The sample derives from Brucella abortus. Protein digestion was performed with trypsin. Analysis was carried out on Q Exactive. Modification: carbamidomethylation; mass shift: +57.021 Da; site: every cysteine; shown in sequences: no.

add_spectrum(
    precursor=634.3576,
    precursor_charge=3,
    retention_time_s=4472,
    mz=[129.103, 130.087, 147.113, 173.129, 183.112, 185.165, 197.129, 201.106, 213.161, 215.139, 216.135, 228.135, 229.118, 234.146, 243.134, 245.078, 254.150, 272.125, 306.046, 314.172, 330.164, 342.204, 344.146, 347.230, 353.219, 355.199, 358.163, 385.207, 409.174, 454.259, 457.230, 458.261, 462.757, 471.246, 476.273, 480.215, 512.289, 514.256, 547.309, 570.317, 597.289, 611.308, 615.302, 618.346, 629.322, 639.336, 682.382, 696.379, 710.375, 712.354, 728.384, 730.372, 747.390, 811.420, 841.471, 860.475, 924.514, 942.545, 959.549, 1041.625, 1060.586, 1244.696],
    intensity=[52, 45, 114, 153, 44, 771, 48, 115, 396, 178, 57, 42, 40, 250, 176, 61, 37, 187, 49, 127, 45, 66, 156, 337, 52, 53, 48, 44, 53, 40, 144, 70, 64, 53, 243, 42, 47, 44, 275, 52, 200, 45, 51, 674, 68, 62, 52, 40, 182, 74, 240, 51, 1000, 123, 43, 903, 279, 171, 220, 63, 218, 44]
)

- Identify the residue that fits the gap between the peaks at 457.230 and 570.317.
  Gap: 113.087 | Match: leucine or isoleucine (L/I) | Residue mass: 113.084

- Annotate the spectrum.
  [(147.113, "y1 +K"), (234.146, "y2 +S"), (347.230, "y3 +L"), (476.273, "y4 +E"), (547.309, "y5 +A"), (618.346, "y6 +A"), (747.390, "y7 +E"), (860.475, "y8 +L"), (959.549, "y9 +V"), (1060.586, "y10 +T"), (213.161, "b2 +IV"), (342.204, "b3 +E"), (457.230, "b4 +D"), (570.317, "b5 +L"), (728.384, "b7 +SA"), (841.471, "b8 +L"), (129.103, "y1-H2O"), (130.087, "y1-NH3"), (216.135, "y2-H2O"), (458.261, "y4-H2O"), (730.372, "y7-NH3"), (639.336, "b6-H2O"), (710.375, "b7-H2O"), (924.514, "b9-H2O"), (185.165, "a2"), (197.129, "int. LT-H2O"), (215.139, "int. LT"), (229.118, "int. VE"), (243.134, "int. LE"), (245.078, "int. ED"), (272.125, "int. EAA"), (314.172, "int. LEA"), (344.146, "int. VED"), (358.163, "int. EDL"), (385.207, "int. LEAA")]

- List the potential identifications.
  IVEDLSALTVLEAAELSK (almost certain)

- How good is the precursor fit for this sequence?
  The theoretical value, m/z 634.3541, yields a relative error of +5.5 ppm.